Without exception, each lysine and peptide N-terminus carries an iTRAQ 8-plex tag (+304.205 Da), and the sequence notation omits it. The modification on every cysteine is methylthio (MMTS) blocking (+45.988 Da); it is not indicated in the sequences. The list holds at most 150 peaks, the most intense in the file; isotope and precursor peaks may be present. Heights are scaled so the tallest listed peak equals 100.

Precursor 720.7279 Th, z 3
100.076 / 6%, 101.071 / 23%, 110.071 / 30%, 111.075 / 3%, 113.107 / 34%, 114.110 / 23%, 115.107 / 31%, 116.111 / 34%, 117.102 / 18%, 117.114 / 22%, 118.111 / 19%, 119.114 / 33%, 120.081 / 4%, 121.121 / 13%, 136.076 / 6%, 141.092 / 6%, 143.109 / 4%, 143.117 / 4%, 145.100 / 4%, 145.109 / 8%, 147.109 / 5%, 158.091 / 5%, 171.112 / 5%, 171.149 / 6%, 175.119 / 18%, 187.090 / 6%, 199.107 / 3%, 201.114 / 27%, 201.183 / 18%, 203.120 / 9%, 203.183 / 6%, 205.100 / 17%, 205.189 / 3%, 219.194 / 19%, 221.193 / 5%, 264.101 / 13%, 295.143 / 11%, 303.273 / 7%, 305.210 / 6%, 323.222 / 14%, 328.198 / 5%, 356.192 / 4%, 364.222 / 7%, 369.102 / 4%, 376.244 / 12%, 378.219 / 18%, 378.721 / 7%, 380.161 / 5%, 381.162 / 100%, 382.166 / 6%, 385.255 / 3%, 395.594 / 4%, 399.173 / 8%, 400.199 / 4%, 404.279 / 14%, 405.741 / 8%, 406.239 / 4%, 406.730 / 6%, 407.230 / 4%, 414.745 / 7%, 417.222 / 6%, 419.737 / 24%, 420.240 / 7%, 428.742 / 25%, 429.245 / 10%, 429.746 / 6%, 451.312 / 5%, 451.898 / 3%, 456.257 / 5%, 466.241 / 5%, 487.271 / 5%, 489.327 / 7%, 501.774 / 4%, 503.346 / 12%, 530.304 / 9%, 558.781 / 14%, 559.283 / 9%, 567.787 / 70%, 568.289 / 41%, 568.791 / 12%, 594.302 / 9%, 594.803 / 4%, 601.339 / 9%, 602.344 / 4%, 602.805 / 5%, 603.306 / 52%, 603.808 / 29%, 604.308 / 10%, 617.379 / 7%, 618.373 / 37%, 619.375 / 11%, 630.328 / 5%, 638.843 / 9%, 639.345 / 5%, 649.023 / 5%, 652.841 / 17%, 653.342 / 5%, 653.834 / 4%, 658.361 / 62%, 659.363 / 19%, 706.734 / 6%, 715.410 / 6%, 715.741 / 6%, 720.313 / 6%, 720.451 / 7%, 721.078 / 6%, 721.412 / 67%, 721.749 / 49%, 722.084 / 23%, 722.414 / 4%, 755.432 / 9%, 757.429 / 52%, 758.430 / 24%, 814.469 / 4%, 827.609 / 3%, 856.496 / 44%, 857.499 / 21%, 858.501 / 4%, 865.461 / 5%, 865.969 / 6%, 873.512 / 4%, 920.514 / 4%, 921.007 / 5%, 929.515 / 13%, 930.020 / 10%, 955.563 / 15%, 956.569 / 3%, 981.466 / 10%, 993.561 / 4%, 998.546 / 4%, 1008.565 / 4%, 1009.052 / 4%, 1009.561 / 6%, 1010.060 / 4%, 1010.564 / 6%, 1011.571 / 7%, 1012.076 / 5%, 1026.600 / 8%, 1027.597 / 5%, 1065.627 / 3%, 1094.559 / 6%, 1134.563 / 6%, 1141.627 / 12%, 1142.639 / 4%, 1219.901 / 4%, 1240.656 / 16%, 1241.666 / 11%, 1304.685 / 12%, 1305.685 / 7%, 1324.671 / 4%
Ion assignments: 567.787 b7++, 658.361 y8, 757.429 y9, 603.306 b8++, 568.289 b7++ M+1, 618.373 b3, 113.107 tag reporter, 116.111 tag reporter, 119.114 tag reporter, 115.107 tag reporter, 110.071 imm. H, 603.808 b8++ M+1, 428.742 b5++, 758.430 y9 M+1, 419.737 b5-H2O++, 114.110 tag reporter, 117.114 tag reporter, 118.111 tag reporter, 659.363 y8 M+1, 378.219 b4++, 117.102 tag reporter, 175.119 y1, 652.841 b9++, 955.563 y11, 558.781 b7-H2O++, 404.279 b1, 121.121 tag reporter, 568.791 b7++ M+2, 503.346 b2, 1141.627 y13, 619.375 b3 M+1, 604.308 b8++ M+2, 429.245 b5++ M+1, 594.302 b8-H2O++, 559.283 b7-H2O++ M+1, 755.432 b4, 601.339 y7, 530.304 y6, 1026.600 y12, 420.240 b5-H2O++ M+1, 378.721 b4++ M+1, 305.210 whole tag, 429.746 b5++ M+2, 1134.563 b7, 136.076 imm. Y, 158.091 y1-NH3, 653.342 b9++ M+1, 328.198 y3-NH3, 456.257 y5-NH3, 1027.597 y12 M+1, 171.112 AV internal, 602.344 y7 M+1, 594.803 b8-H2O++ M+1, 1142.639 y13 M+1, 143.117 AV-CO internal, 956.569 y11 M+1, 111.075 imm. H M+1
Possible sequences:
#1 VVDHTYDAVVVGAGGAGLR [very high]
PTMs: only the fixed ones | Chemical formula: C88[13C]7H154N27[15N]O29 | Calculated monoisotopic mass: 2159.1642 Da | Error: -1.1 ppm | Residues the ladder does not order: G14-L18

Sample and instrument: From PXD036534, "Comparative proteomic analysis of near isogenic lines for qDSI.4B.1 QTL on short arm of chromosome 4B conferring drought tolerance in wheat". The sample was taken from Triticum aestivum. Recorded for this sample: strain: near-isogenic line pair qDSI.4B.1-8; material: flag leaf; time: 7 days after anthesis; fraction: 8. Enzymatic digestion was performed using trypsin. The peptides were measured on Q Exactive HF.